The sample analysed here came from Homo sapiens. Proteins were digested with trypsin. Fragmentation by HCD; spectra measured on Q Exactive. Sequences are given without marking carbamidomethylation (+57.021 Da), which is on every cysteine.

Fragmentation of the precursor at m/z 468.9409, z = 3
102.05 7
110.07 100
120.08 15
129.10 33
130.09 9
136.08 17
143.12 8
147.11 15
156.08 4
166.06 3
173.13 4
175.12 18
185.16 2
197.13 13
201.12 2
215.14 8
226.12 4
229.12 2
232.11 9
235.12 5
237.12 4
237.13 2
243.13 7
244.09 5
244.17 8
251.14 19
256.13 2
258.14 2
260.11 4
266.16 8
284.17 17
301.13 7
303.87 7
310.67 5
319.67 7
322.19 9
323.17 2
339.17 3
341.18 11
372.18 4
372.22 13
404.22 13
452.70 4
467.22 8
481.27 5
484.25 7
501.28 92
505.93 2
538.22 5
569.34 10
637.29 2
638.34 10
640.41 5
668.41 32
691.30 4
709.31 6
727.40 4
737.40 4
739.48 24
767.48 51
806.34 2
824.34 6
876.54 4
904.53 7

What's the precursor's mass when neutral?
Using (m/z − 1.00728) × 3, the mass is 1403.801 Da.

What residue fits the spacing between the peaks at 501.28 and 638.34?
Observed 137.06, residue mass 137.06, matched to histidine (H).

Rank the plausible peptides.
- ERVALVVHPGTAR: 0.98

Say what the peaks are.
102.05 a1 | 110.07 H immonium | 175.12 y1 | 235.12 internal HP | 237.13 internal VH | 251.14 y5^2 | 256.13 internal PGT | 310.67 y6-H2O^2 | 319.67 y6^2 | 404.22 y4 | 484.25 y5-NH3 | 501.28 y5 | 569.34 b5 | 638.34 y6 | 640.41 a6 | 668.41 b6 | 737.40 y7 | 739.48 a7 | 767.48 b7 | 876.54 a8 | 904.53 b8

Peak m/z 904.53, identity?
For m/z 904.53, the assignment is b8: the first 8 residues (ERVALVVH), charge 1+.

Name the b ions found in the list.
b5, b6, b7 and b8.

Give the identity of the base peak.
The peak at m/z 110.07 is assigned to H immonium, which represents the immonium ion of histidine.